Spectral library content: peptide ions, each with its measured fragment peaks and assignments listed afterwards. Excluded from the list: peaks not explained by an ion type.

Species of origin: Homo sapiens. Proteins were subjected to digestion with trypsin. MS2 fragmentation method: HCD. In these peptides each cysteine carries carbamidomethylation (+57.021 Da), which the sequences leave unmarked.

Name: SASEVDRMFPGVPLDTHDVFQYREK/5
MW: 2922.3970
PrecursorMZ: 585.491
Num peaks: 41
102.06 7 Imm-E
104.05 5 Imm-M
110.07 14 Imm-H
120.08 100 Imm-F
127.09 5 int(PG-CO)
129.10 22 y1-H2O
130.09 11 y1-NH3
131.08 73 a2
136.08 18 Imm-Y
147.11 22 y1
155.08 32 int(PG)
159.08 33 b2
183.15 16 int(PL-CO)
189.09 11 int(SE-CO)
211.15 6 int(PL)
217.08 10 int(SE)
219.15 59 int(VF-CO)
247.15 22 int(VF)
254.15 14 int(PGV)
258.15 5 y2-H2O
326.17 12 int(PLD)
441.56 6 y10^3+
485.27 5 y7^2+
549.95 37 y13^3+
595.32 9 y4
611.31 9 y9^2+
630.29 10 b12-NH3^2+
661.83 14 y10^2+
719.34 20 y11^2+
723.38 9 y5
745.35 7 b7
775.89 9 y12^2+
776.39 9 y12^2+ M+1
815.41 8 y13-H2O^2+
824.41 64 y13^2+
870.45 13 y6
876.39 8 b8
902.46 7 y15^2+
969.52 10 y7
1023.46 6 b9
1084.55 10 y8
Confidence: 99%

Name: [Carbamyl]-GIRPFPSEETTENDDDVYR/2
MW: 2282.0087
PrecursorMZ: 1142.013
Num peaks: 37
136.08 5 Imm-Y
175.12 25 y1
214.12 3 b2
217.13 5 int(PF-CO)
245.13 4 int(PF)
321.16 11 y2-NH3
338.18 6 y2
342.23 4 a3
353.19 9 b3-NH3
370.22 16 b3
437.25 50 y3
552.28 37 y4
586.35 3 a5
614.34 6 b5
667.31 28 y5
835.35 7 y14^2+
896.38 8 y7
927.48 4 b8
1026.95 7 y17-NH3^2+
1056.53 4 b9
1133.00 9 parent-H2O^2+
1133.50 100 parent-NH3^2+
1157.57 4 b10
1227.52 8 y10
1258.62 4 b11
1356.58 6 y11
1370.64 4 b12-NH3
1387.67 5 b12
1599.72 6 b14-NH3
1616.73 8 b14
1669.68 13 y14
1714.75 5 b15-NH3
1715.76 6 b15-NH3 M+1
1731.74 7 b15
1829.78 6 b16-NH3
1846.80 6 b16
1913.80 16 y16
Confidence: 99%